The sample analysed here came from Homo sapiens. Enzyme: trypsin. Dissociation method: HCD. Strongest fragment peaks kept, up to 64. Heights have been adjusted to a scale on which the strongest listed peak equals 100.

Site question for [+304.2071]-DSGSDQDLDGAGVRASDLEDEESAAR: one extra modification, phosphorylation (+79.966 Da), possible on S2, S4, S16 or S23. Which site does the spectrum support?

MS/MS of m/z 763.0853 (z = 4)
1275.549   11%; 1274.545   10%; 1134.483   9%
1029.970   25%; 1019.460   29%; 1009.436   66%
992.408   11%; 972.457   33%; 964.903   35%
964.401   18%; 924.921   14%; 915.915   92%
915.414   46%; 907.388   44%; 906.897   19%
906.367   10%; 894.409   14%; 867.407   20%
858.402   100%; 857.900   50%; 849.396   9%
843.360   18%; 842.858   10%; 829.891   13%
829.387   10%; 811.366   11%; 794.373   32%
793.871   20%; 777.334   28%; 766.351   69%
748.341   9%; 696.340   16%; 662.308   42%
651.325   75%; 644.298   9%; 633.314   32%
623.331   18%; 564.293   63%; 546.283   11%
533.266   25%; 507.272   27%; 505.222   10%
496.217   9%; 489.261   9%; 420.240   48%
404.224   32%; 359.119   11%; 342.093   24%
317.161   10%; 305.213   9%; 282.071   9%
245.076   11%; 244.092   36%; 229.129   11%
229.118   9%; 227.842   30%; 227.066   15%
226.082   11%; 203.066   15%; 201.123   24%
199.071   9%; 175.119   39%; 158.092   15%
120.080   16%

Localized to S16: [+304.2071]-DSGSDQDLDGAGVRAS[+79.9663]DLEDEESAAR. S16 fits y4 at 404.224, y6 at 662.308 and y9 at 1019.460; the alternative, S23, fails to. Compatible with b4 at 651.325, b5 at 766.351 and b7 at 1009.436: S16. Not compatible: S4. Compatible with b4 at 651.325, b5 at 766.351 and b7 at 1009.436: S16. Not compatible: S2.

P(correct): 99%
Matched peaks: 175.119 y1, 404.224 y4, 533.266 y5, 662.308 y6, 777.334 y7, 1019.460 y9, 1134.483 y10, 842.858 y15(2+), 906.897 y17(2+), 964.401 y18(2+), 420.240 b1, 507.272 b2, 564.293 b3, 651.325 b4, 766.351 b5, 894.409 b6, 1009.436 b7, 158.092 y1-17, 229.129 y2-17, 644.298 y6-18, 1274.545 y12-98, 793.871 y15-98(2+), 829.387 y16-98(2+), 857.900 y17-98(2+), 915.414 y18-98(2+), 489.261 b2-18, 546.283 b3-18, 633.314 b4-18, 748.341 b5-18, 992.408 b7-17, 623.331 a4, 201.123 internal DL-28, 203.066 internal SD, 227.066 internal ED-18, 229.118 internal DL, 244.092 internal DQ, 245.076 internal ED, 359.119 internal DQD, 305.213 intact tag, 794.373 y15-98(2+)+i, 829.891 y16-98(2+)+i, 843.360 y15(2+)+i, 858.402 y17-98(2+)+i, 915.915 y18-98(2+)+i, 964.903 y18(2+)+i, 1275.549 y12-98+i